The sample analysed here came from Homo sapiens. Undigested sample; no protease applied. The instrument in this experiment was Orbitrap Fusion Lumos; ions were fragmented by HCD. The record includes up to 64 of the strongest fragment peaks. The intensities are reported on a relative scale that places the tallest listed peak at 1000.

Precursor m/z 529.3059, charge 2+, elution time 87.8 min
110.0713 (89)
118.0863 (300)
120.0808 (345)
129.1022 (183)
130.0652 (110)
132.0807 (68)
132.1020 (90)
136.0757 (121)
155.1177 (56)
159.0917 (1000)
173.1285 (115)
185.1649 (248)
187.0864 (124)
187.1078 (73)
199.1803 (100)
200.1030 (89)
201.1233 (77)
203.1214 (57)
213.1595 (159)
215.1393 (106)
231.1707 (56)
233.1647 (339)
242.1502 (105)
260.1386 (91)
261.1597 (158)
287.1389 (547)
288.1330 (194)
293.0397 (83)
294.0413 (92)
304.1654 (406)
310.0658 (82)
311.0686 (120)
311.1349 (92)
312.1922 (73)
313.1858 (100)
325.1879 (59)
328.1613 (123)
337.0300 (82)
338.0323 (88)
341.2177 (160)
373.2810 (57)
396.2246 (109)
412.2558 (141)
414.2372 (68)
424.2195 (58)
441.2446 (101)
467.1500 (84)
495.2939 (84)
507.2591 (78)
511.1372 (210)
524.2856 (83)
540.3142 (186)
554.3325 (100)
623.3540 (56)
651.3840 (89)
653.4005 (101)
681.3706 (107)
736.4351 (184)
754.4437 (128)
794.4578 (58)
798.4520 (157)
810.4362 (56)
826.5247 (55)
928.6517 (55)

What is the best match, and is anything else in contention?
1. VLQAQLTWV (confidence 99%)

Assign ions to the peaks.
159.0917 -> Imm-W, 304.1654 -> y2, 118.0863 -> y1, 185.1649 -> a2, 540.3142 -> b5, 736.4351 -> b7-H2O, 341.2177 -> b3, 213.1595 -> b2, 412.2558 -> b4, 754.4437 -> b7, 328.1613 -> int(QAQ), 441.2446 -> int(LQAQ), 653.4005 -> b6, 313.1858 -> int(LQA), 414.2372 -> int(AQLT)

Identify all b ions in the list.
b2, b3, b4, b5, b6 and b7.

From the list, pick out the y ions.
y1 and y2.

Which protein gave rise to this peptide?
Macrophage receptor MARCO (MARCO, Q9UEW3), residues 115 to 123.